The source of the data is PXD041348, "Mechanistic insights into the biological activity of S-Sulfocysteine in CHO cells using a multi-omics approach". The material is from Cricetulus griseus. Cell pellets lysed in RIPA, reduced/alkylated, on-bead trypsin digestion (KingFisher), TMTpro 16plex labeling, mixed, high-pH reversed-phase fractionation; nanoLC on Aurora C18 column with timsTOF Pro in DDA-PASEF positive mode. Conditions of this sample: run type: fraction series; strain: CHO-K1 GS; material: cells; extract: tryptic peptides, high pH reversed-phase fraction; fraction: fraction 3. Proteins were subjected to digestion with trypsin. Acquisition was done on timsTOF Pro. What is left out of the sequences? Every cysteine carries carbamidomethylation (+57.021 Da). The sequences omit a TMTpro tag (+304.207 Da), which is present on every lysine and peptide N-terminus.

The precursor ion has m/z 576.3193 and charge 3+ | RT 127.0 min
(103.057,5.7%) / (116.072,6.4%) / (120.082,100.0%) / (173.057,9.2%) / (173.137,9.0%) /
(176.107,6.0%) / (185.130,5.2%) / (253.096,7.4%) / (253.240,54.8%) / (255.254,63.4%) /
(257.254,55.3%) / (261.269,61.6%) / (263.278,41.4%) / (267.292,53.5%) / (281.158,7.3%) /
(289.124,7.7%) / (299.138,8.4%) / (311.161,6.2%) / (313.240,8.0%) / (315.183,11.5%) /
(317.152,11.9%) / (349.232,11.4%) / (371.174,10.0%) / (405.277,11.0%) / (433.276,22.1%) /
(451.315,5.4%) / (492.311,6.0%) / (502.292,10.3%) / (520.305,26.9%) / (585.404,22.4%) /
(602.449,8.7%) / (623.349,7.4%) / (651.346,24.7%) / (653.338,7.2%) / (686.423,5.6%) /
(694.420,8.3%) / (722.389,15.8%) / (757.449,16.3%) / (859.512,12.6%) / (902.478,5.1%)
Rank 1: QSMAFTGDALLIR
Confidence: very high
Could also be: none close
PTMs: only the fixed ones | Calculated monoisotopic mass: 1725.9408 Da | Precursor error: -2.8 ppm | Backbone bonds with an ion: 6 of 12 | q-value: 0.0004 | Protein: Persulfide dioxygenase ETHE1, mitochondrial (Ethe1, A0A8C2LC08) | Taxon: Cricetulus griseus | Measured neutral mass: 1725.936 Da
Peaks accounted for:
  585.404 y5
  757.449 y7
  433.276 b1
  520.305 b2
  651.346 b3
  722.389 b4
  502.292 b2-H2O
  405.277 a1
  492.311 a2
  623.349 a3
  120.082 imm. F